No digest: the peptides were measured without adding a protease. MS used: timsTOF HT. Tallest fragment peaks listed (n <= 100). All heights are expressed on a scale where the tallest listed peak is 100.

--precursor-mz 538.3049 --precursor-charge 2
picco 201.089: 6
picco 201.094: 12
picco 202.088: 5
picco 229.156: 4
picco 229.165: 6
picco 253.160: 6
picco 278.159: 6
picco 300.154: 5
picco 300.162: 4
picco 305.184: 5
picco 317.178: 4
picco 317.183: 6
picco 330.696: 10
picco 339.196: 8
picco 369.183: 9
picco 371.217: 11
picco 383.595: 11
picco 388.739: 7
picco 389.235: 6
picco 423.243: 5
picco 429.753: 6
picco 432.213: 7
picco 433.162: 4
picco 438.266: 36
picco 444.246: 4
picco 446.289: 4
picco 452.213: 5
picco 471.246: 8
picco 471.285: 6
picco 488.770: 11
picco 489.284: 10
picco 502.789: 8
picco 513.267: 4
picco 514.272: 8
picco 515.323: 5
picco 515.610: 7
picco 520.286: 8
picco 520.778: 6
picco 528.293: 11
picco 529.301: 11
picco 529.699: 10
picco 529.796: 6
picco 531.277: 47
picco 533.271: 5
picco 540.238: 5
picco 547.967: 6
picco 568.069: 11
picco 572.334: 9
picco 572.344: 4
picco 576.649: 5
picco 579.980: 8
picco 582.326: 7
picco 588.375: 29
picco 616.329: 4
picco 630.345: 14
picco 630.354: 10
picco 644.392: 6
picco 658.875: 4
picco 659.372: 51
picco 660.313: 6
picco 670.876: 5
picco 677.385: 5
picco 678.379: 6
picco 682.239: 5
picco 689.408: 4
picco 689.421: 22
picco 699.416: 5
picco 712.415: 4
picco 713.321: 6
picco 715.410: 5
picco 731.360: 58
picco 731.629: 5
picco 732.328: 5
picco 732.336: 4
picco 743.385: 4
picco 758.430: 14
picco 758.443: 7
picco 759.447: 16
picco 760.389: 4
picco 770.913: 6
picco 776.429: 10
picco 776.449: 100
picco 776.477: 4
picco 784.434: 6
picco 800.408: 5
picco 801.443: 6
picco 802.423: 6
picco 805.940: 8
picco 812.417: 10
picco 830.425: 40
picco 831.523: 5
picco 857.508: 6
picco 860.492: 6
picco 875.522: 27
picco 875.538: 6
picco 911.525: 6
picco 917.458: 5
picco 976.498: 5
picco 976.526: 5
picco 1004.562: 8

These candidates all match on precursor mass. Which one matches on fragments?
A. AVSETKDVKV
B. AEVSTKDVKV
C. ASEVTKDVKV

B fits best.

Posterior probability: 0.99
Assignments: 201.089 -> b(2)+; 229.156 -> y(2)-NH3+; 300.154 -> b(3)+; 317.183 -> internal STK; 369.183 -> b(4)-H2O+; 429.753 -> y(8)-NH3++; 432.213 -> internal STKD; 438.266 -> y(8)++; 444.246 -> internal TKDV; 471.246 -> b(9)-NH3++; 502.789 -> y(9)++; 529.301 -> prec-H2O++; 529.796 -> prec-NH3++; 588.375 -> y(5)+; 616.329 -> b(6)+; 689.421 -> y(6)+; 731.360 -> b(7)+; 758.443 -> y(7)-H2O+; 776.449 -> y(7)+; 812.417 -> b(8)-H2O+; 830.425 -> b(8)+; 857.508 -> y(8)-H2O+; 875.522 -> y(8)+; 1004.562 -> y(9)+